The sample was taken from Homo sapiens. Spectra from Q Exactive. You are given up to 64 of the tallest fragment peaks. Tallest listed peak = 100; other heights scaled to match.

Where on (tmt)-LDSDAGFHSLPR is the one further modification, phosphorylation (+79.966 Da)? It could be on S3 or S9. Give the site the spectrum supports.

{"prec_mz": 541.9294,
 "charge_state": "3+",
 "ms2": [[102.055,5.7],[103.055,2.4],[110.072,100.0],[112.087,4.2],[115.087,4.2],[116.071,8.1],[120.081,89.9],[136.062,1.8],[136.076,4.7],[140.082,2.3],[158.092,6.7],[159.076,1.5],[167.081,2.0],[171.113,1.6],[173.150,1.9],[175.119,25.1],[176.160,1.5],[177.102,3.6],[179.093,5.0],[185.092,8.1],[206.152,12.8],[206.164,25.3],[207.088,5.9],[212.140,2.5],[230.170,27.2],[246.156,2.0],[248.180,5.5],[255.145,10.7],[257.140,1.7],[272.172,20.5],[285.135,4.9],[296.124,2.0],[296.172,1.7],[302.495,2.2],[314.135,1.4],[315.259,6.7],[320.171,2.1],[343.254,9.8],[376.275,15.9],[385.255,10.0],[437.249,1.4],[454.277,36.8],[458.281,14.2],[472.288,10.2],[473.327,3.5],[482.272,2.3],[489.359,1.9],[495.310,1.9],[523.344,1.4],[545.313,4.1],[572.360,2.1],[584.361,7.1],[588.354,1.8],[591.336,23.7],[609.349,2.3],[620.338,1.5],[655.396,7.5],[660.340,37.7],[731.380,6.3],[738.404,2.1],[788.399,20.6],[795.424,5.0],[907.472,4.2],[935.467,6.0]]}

b4 at 660.340, b5 at 731.380 and b6 at 788.399 will fit S9 but will not fit S3. Site = S9; peptide = (tmt)-LDSDAGFHS(ph)LPR.

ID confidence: firm
Peak annotations: Imm-H at 110.072; Imm-R-NH3 at 112.087; Imm-F at 120.081; y1-NH3 at 158.092; y1 at 175.119; tag ion at 230.170; y2-NH3 at 255.145; internal FH-CO at 257.140; y2 at 272.172; internal FH at 285.135; y5-H3PO4²⁺ at 296.172; a1 at 315.259; b1 at 343.254; y3 at 385.255; y4-H3PO4 at 454.277; b2 at 458.281; b3 at 545.313; y5-H3PO4 at 591.336; b4 at 660.340; b5 at 731.380; y6-H3PO4 at 738.404; b6 at 788.399; y7-H3PO4 at 795.424; a7 at 907.472; b7 at 935.467